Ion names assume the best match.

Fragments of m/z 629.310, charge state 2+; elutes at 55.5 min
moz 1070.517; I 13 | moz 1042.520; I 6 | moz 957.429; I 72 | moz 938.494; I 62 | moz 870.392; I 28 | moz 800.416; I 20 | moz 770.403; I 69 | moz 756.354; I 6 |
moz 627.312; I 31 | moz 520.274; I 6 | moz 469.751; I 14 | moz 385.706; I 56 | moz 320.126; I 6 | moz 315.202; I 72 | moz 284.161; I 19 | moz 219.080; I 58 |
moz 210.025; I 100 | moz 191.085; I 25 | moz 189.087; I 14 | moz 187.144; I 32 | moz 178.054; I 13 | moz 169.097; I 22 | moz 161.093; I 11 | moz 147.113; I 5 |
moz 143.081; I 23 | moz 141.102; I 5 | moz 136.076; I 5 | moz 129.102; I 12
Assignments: 315.202 (y3), 770.403 (y8), 938.494 (y10), 219.080 (b2), 385.706 (y8²⁺), 191.085 (a2), 169.097 (int PA), 469.751 (y10²⁺), 129.102 (y1-H2O), 520.274 (y11²⁺), 320.126 (b3), 141.102 (int PA-CO), 147.113 (y1)
Candidates:
  SMTPAPAEASAPK, 0.90
Modified residues: none
Theoretical neutral mass: 1256.6071 Da
Bonds covered: 5 of 12
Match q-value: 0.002
From protein: Alpha-2-macroglobulin (yfhM, Q88QC4)
Position in protein: 32-44
Order not fixed by the main ion series: S1-M2, P4-A5, P6-S10, A11-P12
Apparently also in the isolation window: STLSNETTYSR, charge 2, m/z 629.80; its peaks: 189.087 (b2), 627.312 (y5), 756.354 (y6), 870.392 (y7), 957.429 (y8), 1070.517 (y9)

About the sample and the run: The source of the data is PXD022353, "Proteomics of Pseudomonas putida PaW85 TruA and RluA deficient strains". Sample source (organism): Pseudomonas putida KT2440. Sample details: strain: PaW85 (KT2440 isogenic); material: whole cells; genotype: wild type; medium: M9 glucose + casamino acids; time: mid-log phase. Proteolysis was carried out with trypsin. Spectra were acquired on LTQ Orbitrap XL.